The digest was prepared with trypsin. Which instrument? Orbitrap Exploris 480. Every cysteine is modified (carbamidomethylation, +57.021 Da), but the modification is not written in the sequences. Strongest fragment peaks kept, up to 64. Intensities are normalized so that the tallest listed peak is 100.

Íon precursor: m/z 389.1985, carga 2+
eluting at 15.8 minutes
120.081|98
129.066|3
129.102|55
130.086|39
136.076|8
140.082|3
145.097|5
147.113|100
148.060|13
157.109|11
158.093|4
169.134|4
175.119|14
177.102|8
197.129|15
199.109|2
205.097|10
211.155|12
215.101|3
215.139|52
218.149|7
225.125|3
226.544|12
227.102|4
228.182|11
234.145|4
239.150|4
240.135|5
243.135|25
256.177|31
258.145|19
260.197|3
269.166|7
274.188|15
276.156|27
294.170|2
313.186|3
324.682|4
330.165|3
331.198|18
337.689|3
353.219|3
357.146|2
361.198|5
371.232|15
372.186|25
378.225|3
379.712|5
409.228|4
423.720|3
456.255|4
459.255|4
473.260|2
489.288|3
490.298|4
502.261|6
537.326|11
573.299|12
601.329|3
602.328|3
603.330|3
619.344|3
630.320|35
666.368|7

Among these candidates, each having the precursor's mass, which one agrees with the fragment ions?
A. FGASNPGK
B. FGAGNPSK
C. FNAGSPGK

B

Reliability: 99%
Fragment annotation:
mz,ion
120.081,Imm-F
129.102,y1-H2O
130.086,y1-NH3
147.113,y1
177.102,a2
205.097,b2
234.145,y2
313.186,y3-H2O
331.198,y3
502.261,y5
573.299,y6
630.320,y7